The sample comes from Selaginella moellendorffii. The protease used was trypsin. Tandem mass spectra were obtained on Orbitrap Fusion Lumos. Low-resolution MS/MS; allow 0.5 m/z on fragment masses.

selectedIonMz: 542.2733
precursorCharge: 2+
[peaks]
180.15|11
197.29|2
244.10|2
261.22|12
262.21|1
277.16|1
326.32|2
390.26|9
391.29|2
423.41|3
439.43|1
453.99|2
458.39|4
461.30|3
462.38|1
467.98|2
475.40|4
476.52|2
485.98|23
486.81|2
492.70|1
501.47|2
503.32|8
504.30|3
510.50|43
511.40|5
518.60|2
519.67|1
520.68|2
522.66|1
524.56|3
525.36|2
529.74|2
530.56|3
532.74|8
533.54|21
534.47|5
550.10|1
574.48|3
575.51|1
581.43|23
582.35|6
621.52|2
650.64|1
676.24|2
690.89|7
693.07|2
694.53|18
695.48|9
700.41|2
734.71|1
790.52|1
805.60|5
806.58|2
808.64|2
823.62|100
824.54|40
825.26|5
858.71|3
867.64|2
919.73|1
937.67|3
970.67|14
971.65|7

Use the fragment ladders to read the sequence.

A neutral mass of 1082.532 Da follows from the precursor at m/z 542.2733 with charge 2+.

The y-ion series, read from the C-terminus, with a start of 19.018 (water plus a proton):
y? 423.41: +404.39 = residues left unassigned
y? 510.50: +87.09 = S
y? 581.43: +70.93 = A
y? 694.53: +113.10 = L/I
y? 823.62: +129.09 = E
y? 970.67: +147.05 = possibly F, or M(+15.99)
MH+ minus the last y ion: 112.87 = L/I

b series, N-terminal residue first, counted from a proton (1.007):
b2 261.22: +260.21 = perhaps E + M, or F + L/I, or L/I + M(+15.99), or P + Y (order unknown)
b3 390.26: +129.04 = E
b4 503.32: +113.06 = L/I
b5 574.48: +71.16 = A
b? 937.67: +363.19 = residues left unassigned
Mass difference, last b ion to MH+ minus H2O: 127.86 = K/Q

The complement of y 423.41 lies 276.53 from b 937.67: perhaps E + F, or E + M(+15.99), or L/I + Y (order unknown)

Putting the steps together: L<gap 147.05>ELAS<gap 276.53>(K/Q). This is not a full sequence. Leu and Ile weigh the same, so both are written L.

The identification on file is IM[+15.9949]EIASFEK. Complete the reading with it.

Gap 147.05 -> M[+15.9949] (147.035)
Gap 276.53 -> FE (276.111)
The peptide's calculated mass is 1082.532 Da.

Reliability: high
Fragment ions:
m/z 261.22: b2
m/z 390.26: b3
m/z 391.29: b3 isotope
m/z 423.41: y3
m/z 475.40: a4
m/z 485.98: y8++
m/z 503.32: b4
m/z 504.30: b4 isotope
m/z 510.50: y4
m/z 511.40: y4 isotope
m/z 533.54: parent-H2O++
m/z 574.48: b5
m/z 575.51: b5 isotope
m/z 581.43: y5
m/z 582.35: y5 isotope
m/z 694.53: y6
m/z 695.48: y6 isotope
m/z 805.60: y7-H2O
m/z 823.62: y7
m/z 824.54: y7 isotope
m/z 937.67: b8
m/z 970.67: y8
m/z 971.65: y8 isotope